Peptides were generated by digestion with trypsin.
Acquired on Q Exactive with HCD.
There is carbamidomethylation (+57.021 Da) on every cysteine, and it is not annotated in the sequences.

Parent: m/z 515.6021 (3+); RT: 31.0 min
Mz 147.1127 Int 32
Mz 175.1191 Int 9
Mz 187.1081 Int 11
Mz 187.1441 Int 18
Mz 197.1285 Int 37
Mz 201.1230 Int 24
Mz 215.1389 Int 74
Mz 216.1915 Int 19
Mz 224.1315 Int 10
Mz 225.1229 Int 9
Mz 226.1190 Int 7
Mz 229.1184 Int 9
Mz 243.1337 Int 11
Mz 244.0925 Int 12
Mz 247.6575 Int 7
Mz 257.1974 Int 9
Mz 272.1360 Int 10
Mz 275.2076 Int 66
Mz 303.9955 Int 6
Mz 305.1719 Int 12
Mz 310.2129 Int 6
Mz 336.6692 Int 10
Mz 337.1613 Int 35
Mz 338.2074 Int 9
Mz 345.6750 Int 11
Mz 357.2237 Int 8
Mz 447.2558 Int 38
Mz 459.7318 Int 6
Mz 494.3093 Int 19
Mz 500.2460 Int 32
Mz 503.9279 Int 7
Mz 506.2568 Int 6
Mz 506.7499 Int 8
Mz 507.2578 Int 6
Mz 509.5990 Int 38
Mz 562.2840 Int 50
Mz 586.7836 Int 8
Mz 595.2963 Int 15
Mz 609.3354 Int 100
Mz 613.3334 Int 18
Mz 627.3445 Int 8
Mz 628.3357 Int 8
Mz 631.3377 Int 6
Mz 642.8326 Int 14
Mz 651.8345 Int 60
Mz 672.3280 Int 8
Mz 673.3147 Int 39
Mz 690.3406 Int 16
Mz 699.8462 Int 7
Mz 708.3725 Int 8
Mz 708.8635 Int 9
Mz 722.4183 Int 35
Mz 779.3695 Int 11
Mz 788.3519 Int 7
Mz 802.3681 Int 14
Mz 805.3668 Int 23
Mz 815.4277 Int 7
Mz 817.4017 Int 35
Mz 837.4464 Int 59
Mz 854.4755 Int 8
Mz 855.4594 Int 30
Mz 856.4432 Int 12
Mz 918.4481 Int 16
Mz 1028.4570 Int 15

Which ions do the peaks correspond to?
147.1127 is y1, 275.2076 is y2, 447.2558 is y4, 224.1315 is y4^2+, 562.2840 is y5, 690.3406 is y6, 345.6750 is y6^2+, 805.3668 is y7, 918.4481 is y8, 459.7318 is y8^2+, 595.2963 is y10^2+, 651.8345 is y11^2+, 708.3725 is y12^2+, 243.1337 is b2, 627.3445 is b5, 855.4594 is b7, 699.8462 is b12^2+, 257.1974 is y2-18, 187.1081 is y3-17^2+, 672.3280 is y6-18, 673.3147 is y6-17, 336.6692 is y6-18^2+, 337.1613 is y6-17^2+, 586.7836 is y10-17^2+, 642.8326 is y11-18^2+, 225.1229 is b2-18, 338.2074 is b3-18, 494.3093 is b4-18, 247.6575 is b4-18^2+, 609.3354 is b5-18, 305.1719 is b5-18^2+, 722.4183 is b6-18, 837.4464 is b7-18, 215.1389 is a2, 509.5990 is p-18^3+, 201.1230 is internal-DL-28, 229.1184 is internal-DL, 244.0925 is internal-DQ, 272.1360 is internal-RD, 500.2460 is internal-RDLD

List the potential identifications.
EIIRDLDQDGDKK
Confidence: 99%

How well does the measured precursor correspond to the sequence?
Referenced to the computed m/z of 515.6020, the error is +0.2 ppm.

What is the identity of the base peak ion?
The ion at m/z 609.3354 is b5-18, corresponding to the first 5 residues (EIIRD), charge 1+ after loss of water.

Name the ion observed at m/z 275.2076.
Peak at m/z 275.2076, assigned y2: the last 2 residues (KK), charge 1+.

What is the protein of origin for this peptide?
45 kDa calcium-binding protein (SDF4, Q3ZBZ1), residues 233 to 245.